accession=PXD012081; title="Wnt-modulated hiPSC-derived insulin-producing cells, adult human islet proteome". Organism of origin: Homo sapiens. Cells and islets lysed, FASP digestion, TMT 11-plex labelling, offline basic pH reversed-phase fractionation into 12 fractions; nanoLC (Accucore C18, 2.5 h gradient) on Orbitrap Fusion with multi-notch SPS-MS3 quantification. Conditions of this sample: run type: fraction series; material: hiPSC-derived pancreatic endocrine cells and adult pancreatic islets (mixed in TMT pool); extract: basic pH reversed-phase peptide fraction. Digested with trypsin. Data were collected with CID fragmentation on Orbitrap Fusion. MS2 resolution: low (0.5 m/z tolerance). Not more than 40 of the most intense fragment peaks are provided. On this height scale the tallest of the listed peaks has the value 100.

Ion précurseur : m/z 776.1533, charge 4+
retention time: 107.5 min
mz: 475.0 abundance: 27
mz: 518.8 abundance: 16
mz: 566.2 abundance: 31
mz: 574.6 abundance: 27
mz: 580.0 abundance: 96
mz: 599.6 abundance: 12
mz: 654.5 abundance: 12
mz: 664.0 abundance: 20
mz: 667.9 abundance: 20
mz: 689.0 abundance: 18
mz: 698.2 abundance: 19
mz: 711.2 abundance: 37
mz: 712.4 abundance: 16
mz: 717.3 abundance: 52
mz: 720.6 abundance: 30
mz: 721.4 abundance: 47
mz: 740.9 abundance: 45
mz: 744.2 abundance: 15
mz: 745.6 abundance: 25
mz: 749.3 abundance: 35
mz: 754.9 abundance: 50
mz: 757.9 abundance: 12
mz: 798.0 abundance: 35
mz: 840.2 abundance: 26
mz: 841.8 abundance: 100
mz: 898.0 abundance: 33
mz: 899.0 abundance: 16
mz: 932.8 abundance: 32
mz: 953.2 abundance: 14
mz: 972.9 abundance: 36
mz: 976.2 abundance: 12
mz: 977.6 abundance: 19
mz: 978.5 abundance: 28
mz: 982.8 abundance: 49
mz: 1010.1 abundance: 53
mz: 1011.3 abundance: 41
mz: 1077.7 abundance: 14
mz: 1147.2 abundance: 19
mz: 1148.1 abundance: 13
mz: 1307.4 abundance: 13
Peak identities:
ion	m/z
b11++	841.8
b6++	580.0
y8	1010.1
b15+++	717.3
b16+++	754.9
y8 isotope	1011.3
y5	711.2
y16++	972.9
b17+++	798.0
b12++	898.0
b20+++	932.8
b9++	720.6
b13++	978.5
b4++	475.0
y6	840.2
b8++	664.0
y9	1147.2
b14+++	698.2
y5 isotope	712.4
y7	953.2
y18++	1077.7
y10	1307.4
y9 isotope	1148.1
Call: (tmt)-SNC(cam)K(tmt)PIPANLQLC(cam)HGIEYQNMR
Match probability: 99%
Elemental formula: C127[13C]8H219N37[15N]2O38S3
Precursor error: +2.1 ppm
Intensity explained: 66%
Bonds covered: 12 of 21
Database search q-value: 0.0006
Source protein: Secreted frizzled-related protein 2 (SFRP2, Q96HF1)
Taxon: Homo sapiens
Residues the ladder does not order: S1-K4, P5-I6, P7-A8, L10-Q11, Y18-N20, M21-R22